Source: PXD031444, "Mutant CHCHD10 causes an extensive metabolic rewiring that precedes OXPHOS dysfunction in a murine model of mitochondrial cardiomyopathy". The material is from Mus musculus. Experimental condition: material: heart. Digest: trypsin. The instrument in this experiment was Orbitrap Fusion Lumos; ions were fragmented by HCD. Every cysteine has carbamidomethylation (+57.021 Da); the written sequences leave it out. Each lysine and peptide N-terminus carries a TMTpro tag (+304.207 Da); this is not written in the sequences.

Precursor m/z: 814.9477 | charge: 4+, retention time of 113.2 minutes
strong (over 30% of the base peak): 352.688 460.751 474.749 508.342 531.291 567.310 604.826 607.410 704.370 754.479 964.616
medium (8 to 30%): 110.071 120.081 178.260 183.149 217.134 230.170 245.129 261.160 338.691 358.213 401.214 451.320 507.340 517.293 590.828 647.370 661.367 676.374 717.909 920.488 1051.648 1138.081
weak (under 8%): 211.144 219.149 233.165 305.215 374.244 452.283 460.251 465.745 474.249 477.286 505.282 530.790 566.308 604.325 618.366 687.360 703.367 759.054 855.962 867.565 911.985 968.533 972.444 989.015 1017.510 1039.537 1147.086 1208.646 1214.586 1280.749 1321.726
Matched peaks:
451.320 y1
508.342 y2
607.410 y3
754.479 y4
867.565 y5
964.616 y6
1051.648 y7
1280.749 y9
911.985 y13^2
968.533 y14^2
452.283 b1
567.310 b2
704.370 b3
352.688 b3^2
401.214 b4^2
474.749 b5^2
531.291 b6^2
1208.646 b7
604.826 b7^2
1321.726 b8
661.367 b8^2
717.909 b9^2
855.962 b11^2
920.488 b12^2
989.015 b13^2
1039.537 b14^2
1147.086 b16^2
465.745 b5-H2O^2
1138.081 b16-H2O^2
676.374 a3
183.149 int PI-CO
211.144 int PI
217.134 int PF-CO
233.165 int FL-CO
245.129 int PF
261.160 int FL
358.213 int PFL
374.244 int LFI
505.282 int PFLF
618.366 int PFLFI
110.071 H immonium
120.081 F immonium
305.215 whole tag
What it could be:
* FDHPFLFIIFEEHTQSPIFVGK | 50%
* FDHPFLFIIFEEHTQSPLFVGK | 50%